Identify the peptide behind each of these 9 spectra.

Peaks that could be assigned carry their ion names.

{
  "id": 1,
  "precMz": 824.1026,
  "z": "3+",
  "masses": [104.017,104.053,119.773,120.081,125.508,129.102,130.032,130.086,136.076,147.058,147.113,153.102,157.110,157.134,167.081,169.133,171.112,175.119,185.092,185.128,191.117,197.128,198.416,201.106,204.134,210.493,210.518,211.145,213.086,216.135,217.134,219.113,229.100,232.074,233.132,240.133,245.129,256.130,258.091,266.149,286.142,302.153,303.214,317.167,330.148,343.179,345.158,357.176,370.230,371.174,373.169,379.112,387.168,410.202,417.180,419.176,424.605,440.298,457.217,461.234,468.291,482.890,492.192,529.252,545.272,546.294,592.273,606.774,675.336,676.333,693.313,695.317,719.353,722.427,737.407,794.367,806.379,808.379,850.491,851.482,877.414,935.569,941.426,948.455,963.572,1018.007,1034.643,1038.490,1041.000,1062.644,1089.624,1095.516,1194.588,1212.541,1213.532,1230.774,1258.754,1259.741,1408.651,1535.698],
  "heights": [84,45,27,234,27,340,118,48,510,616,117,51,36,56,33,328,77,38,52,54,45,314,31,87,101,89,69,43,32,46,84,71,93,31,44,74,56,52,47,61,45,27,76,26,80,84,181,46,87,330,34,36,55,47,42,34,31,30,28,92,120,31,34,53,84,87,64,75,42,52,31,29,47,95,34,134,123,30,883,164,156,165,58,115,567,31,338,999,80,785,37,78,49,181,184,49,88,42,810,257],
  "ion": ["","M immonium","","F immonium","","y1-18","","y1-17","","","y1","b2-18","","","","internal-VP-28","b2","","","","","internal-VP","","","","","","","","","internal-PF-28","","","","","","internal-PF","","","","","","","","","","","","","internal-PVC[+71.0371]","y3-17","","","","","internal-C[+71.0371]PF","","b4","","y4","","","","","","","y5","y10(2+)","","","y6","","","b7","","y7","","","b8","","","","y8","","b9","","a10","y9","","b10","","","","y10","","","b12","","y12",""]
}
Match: IGIRPGQQIVPVC[+71.0371]PFTTMANEK
Posterior probability: 90%
From protein: Putative aminopeptidase YtoP (ytoP, O34924); Residues: 151-172; Organism: Bacillus subtilis

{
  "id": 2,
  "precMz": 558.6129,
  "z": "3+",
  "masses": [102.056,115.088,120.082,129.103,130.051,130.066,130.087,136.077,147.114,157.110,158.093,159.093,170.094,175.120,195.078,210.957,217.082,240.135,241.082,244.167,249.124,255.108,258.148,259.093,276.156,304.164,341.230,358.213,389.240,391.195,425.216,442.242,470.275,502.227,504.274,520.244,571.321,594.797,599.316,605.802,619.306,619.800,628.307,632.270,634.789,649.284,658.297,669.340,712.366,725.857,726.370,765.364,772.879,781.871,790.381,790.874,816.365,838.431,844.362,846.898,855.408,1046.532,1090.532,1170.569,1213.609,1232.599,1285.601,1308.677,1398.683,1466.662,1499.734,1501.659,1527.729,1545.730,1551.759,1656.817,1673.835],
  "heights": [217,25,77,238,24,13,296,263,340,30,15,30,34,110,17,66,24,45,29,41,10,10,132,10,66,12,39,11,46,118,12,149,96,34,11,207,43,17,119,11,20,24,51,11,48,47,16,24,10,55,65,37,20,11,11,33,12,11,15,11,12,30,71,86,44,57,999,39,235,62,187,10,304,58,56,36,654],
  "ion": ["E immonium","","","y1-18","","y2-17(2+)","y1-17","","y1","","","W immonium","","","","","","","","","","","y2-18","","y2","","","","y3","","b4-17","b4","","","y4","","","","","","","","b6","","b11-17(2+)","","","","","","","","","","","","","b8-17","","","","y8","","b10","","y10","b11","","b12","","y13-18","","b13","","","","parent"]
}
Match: RAVDADRAWEDLEK
Posterior probability: 90%
Monoisotopic mass: 1672.8169 Da; Mass error: -0.0 ppm; From protein: Small ribosomal subunit protein bS1 homolog (ypfD, P38494); Residues: 84-97; Organism: Bacillus subtilis

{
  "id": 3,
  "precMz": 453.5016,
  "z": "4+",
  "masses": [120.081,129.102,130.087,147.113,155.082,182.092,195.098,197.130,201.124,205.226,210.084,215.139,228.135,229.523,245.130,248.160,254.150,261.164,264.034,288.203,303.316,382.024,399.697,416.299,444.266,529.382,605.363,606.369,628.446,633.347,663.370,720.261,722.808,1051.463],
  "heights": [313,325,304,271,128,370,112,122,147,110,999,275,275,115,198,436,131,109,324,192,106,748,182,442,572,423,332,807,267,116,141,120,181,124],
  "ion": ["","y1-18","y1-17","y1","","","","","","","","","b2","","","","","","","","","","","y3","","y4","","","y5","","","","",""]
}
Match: LNM[Oxidation]AEHVTEAAVIIRK
Posterior probability: 90%
Monoisotopic mass: 1809.9771 Da; Mass error: +0.1 ppm; From protein: Surfactin synthase subunit 2 (srfAB, Q04747); Residues: 877-892; Organism: Bacillus subtilis

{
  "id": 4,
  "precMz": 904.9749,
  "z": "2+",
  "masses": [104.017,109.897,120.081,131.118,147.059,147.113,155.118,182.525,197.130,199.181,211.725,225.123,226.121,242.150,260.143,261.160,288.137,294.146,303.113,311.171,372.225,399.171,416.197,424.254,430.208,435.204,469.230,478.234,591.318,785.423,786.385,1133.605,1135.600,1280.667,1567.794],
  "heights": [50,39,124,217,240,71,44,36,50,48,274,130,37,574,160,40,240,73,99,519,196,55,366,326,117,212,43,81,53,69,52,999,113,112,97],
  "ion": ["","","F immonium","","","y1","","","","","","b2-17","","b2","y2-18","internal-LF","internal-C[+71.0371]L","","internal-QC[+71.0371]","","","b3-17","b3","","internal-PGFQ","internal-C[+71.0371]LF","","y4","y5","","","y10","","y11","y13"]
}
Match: IQC[+71.0371]LFPGFQLLEAMK
Posterior probability: 90%
From protein: Protein-arginine kinase (mcsB, P37570); Residues: 126-140; Organism: Bacillus subtilis

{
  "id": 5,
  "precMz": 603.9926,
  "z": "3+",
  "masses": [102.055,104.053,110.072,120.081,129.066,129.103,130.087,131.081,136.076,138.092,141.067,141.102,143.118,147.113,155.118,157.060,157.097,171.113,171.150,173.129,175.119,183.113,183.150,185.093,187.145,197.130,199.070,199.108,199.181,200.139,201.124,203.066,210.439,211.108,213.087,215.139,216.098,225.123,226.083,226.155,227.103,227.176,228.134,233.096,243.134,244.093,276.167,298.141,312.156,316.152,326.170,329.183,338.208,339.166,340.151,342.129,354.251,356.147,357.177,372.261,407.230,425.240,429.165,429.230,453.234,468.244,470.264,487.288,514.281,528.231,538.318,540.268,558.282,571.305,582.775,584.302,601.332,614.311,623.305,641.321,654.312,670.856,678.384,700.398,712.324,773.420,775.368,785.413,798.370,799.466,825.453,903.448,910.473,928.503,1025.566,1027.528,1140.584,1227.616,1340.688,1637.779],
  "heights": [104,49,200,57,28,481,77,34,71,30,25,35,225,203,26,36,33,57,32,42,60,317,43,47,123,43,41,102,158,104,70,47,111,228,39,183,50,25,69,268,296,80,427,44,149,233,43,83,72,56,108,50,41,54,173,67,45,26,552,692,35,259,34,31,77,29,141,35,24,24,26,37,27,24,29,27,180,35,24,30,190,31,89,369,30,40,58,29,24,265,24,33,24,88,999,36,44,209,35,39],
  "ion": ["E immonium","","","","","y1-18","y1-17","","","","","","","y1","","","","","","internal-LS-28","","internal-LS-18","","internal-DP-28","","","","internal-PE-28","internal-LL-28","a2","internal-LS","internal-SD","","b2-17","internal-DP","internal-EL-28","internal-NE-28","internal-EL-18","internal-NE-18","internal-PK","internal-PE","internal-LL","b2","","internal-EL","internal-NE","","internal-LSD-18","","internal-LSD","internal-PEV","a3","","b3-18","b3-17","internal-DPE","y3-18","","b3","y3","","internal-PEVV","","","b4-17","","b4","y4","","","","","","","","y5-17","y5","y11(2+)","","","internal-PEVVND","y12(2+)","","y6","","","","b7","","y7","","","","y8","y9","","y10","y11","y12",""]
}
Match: LNELLSDPEVVNDPKK
Posterior probability: 99%
Monoisotopic mass: 1808.9520 Da; Mass error: +2.2 ppm; From protein: Peptide chain release factor 1 (prfA, P45872); Residues: 15-30; Organism: Bacillus subtilis

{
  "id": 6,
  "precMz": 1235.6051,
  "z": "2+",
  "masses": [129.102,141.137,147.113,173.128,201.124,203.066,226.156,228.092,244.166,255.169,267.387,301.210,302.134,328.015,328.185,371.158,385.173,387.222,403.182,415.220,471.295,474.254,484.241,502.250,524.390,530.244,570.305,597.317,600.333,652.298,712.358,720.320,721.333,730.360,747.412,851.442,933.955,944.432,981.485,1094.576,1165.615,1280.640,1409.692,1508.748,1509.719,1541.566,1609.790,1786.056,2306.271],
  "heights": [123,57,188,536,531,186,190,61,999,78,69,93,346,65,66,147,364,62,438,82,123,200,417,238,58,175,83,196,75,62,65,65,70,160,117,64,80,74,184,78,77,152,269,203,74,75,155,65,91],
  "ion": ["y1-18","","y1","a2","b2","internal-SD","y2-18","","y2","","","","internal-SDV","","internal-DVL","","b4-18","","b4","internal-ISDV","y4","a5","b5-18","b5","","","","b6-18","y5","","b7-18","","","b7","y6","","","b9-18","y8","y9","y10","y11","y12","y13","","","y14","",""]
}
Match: SISDVLDMTVEDALSFFENIPK
Posterior probability: 99%
Monoisotopic mass: 2469.1985 Da; Mass error: -1.2 ppm; From protein: UvrABC system protein A (uvrA, O34863); Residues: 782-803; Organism: Bacillus subtilis

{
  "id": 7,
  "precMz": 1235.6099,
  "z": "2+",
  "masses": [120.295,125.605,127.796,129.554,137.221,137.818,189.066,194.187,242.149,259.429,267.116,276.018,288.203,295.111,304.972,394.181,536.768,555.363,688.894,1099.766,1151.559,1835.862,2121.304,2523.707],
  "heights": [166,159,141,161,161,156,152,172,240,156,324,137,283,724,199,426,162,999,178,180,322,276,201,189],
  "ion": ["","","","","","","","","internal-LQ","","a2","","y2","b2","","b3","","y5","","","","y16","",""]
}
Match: MYVLQQLEDAQTSYNMPAVLR
Posterior probability: 90%
Monoisotopic mass: 2469.2032 Da; Mass error: +0.8 ppm; From protein: Surfactin synthase subunit 1 (srfAA, P27206); Residues: 2110-2130; Organism: Bacillus subtilis

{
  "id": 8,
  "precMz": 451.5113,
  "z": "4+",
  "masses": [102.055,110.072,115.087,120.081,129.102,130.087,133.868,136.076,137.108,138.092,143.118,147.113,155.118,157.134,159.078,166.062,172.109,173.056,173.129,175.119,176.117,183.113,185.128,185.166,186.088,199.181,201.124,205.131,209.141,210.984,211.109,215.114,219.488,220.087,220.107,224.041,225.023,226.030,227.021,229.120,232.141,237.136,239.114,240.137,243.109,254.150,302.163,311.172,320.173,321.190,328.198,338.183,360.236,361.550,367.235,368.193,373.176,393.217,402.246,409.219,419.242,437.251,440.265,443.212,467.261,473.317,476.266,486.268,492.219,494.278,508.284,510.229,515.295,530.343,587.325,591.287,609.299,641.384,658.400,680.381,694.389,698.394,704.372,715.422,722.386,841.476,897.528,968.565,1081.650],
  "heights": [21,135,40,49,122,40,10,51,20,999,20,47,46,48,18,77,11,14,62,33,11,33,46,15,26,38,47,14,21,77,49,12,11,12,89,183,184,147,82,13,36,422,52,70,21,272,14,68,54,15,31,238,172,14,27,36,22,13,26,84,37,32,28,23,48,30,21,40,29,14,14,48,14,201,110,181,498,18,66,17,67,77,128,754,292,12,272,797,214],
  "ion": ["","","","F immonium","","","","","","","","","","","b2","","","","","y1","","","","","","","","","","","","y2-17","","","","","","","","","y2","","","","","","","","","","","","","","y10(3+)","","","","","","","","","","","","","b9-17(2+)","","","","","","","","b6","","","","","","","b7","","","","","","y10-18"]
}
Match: TGDLGFIRKGNLVVTGR
Posterior probability: 90%
Monoisotopic mass: 1802.0163 Da; Mass error: -0.1 ppm; From protein: Mycosubtilin synthase subunit A (mycA, Q9R9J1); Residues: 431-447; Organism: Bacillus subtilis

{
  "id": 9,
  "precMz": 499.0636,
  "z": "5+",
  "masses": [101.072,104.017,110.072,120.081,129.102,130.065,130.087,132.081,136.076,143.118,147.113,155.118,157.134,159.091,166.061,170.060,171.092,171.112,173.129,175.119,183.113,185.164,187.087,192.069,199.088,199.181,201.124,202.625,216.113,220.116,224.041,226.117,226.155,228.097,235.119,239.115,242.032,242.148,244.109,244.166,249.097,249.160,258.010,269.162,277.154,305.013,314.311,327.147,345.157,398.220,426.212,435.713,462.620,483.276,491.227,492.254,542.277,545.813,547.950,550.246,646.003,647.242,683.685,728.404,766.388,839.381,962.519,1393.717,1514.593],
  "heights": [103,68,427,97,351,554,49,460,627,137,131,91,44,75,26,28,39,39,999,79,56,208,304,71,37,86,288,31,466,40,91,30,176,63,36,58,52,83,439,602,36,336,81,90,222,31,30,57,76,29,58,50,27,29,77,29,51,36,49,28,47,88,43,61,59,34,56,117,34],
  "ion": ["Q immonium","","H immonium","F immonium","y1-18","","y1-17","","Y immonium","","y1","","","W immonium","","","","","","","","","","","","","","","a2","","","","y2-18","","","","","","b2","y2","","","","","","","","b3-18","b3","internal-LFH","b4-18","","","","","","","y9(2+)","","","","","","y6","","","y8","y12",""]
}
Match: GWTVIYIQHTSDKPHSLFHPK
Posterior probability: 90%
Monoisotopic mass: 2490.2808 Da; Mass error: +0.3 ppm; From protein: Uncharacterized isochorismatase family protein YrdC (yrdC, O07081); Residues: 44-64; Organism: Bacillus subtilis

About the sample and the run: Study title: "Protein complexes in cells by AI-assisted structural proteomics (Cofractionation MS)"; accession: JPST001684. Species: Bacillus subtilis subsp. subtilis str. 168. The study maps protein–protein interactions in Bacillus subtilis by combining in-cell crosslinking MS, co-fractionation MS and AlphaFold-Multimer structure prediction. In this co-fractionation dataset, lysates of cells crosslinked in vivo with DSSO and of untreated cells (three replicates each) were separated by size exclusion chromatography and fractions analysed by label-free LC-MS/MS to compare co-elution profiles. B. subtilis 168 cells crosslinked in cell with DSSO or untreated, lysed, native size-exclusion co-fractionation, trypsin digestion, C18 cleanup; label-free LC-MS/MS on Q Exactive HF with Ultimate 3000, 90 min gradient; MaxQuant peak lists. Peptides were produced with trypsin as the protease.